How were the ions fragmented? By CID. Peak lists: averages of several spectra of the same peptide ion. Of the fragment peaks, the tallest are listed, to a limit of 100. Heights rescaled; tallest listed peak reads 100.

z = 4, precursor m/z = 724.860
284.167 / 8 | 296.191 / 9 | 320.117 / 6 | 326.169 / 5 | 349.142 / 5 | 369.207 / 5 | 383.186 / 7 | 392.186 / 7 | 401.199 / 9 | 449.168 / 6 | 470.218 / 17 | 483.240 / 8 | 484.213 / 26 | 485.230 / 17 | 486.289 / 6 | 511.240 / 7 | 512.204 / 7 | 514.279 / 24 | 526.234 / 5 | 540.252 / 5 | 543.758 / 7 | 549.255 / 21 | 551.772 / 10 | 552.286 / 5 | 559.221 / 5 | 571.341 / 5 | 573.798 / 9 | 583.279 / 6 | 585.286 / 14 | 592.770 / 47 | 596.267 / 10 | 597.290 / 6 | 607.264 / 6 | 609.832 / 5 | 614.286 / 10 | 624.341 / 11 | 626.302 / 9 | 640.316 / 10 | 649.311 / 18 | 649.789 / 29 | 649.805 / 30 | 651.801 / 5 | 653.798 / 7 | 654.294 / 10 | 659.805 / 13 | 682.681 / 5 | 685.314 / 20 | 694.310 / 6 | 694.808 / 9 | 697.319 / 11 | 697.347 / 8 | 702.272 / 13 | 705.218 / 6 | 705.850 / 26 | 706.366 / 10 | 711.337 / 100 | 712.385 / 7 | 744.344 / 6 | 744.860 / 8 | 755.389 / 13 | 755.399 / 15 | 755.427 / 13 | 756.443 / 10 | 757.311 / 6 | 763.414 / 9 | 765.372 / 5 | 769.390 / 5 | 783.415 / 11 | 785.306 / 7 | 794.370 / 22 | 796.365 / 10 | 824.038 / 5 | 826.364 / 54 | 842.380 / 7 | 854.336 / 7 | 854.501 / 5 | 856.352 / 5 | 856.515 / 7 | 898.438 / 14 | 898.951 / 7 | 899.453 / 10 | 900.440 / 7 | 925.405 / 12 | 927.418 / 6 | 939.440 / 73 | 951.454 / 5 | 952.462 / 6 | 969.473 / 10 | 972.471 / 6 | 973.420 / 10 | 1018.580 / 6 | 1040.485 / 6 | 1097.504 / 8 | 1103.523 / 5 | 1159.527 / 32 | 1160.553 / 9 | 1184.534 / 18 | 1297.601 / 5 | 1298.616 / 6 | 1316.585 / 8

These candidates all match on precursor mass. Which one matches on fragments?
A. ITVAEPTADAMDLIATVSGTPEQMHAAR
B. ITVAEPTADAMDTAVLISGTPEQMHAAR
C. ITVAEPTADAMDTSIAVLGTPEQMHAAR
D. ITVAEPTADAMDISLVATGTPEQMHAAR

Selected: B, ITVAEPTADAMDTAVLISGTPEQMHAAR.

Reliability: confident, 99%
Peak assignments: y8 = 939.440; y11²⁺ = 592.770; y13²⁺ = 705.850; b5 = 514.279; y10²⁺ = 549.255; y11 = 1184.534; y12²⁺ = 649.311; y8²⁺ = 470.218; y14²⁺ = 755.399; b9 = 898.438; y5 = 585.286; a8 = 755.427; b8 = 783.415; y17²⁺ iso1 = 899.453; y12-H2O²⁺ = 640.316; a8 iso1 = 756.443; b10 = 969.473; TVAE internal = 401.199; b3-H2O = 296.191; y13-NH3²⁺ = 697.347; b13 = 1316.585; y10 = 1097.504; y17²⁺ = 898.951; b7 = 712.385; y7 = 842.380; y12 iso1 = 1298.616; a5 = 486.289; y9 = 1040.485; y10-H2O²⁺ = 540.252; y12 = 1297.601; b10-H2O = 951.454